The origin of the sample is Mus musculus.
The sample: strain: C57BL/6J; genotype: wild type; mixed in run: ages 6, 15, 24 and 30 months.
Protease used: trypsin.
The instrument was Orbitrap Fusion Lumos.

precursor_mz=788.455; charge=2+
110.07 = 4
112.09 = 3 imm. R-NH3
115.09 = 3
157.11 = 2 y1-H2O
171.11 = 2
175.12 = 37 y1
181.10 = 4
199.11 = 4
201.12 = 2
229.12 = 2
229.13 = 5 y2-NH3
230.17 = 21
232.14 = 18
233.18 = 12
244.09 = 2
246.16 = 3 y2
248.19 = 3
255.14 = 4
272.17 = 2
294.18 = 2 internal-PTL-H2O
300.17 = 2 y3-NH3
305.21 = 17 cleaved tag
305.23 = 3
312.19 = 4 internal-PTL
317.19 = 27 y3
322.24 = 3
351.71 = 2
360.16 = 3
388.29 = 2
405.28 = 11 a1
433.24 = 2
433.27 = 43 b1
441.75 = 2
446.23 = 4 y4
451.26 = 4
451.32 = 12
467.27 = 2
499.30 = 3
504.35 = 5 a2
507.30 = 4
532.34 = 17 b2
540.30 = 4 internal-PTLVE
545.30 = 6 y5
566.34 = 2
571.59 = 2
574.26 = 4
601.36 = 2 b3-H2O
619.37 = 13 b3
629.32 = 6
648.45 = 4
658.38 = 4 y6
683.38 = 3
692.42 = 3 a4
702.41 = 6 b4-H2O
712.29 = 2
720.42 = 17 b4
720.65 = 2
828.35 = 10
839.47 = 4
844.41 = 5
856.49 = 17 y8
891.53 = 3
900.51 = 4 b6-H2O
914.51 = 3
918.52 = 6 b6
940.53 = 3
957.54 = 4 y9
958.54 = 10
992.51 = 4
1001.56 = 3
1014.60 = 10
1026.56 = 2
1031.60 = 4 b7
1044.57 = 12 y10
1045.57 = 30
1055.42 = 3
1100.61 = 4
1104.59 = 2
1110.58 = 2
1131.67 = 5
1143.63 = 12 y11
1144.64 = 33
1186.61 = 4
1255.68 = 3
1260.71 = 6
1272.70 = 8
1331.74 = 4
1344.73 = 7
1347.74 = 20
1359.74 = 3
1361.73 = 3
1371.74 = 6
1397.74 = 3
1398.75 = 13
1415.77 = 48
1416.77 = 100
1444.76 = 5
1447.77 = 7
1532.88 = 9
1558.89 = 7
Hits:
1. [+304.2071]-QVSTPTLVEAAR [99%]
Modified residues: a TMTpro tag on the N-terminus; Formula: C62[13C]7H119N17[15N]2O22; Explained intensity: 35%; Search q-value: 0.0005; Organism: Mus musculus; Specificity: one end was not made by the enzyme